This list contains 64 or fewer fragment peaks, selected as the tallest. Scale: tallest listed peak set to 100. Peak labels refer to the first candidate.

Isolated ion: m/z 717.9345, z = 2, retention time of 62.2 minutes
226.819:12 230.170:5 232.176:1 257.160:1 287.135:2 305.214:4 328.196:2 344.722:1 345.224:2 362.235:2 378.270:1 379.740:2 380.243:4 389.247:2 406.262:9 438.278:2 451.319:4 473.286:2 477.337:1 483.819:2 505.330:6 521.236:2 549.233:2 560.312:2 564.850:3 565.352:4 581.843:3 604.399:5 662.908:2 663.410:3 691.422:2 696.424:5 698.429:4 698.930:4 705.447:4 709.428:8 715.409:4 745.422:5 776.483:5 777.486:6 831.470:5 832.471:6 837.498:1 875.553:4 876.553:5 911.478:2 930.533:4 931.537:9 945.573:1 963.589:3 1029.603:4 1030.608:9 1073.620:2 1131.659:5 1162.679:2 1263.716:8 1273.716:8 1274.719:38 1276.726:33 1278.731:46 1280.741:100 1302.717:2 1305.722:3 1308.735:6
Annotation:
  345.224 y3 +AVR
  473.286 y4 +Q
  560.312 y5 +S
  831.470 y8 +TAV
  930.533 y9 +V
  1029.603 y10 +V
  406.262 b1 +[TMTpro]-T
  505.330 b2 +V
  604.399 b3 +V
  705.447 b4 +T
  776.483 b5 +A
  875.553 b6 +V
  257.160 y2-NH3
  328.196 y3-NH3
  1073.620 b8-NH3
  378.270 a1
  477.337 a2
  305.214 whole tag
Best match: [TMTpro]-TVVTAVSQAVR, probability 90%
Mods: a TMTpro tag on the N-terminus
Elemental formula: C56[13C]7H112N16[15N]2O19
Mass error: +1.2 ppm
Bond coverage: 8 of 10
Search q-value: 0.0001
Order taken from the database: A9-R11

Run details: The protein sample was treated with trypsin for digestion. Spectra from Orbitrap Fusion Lumos.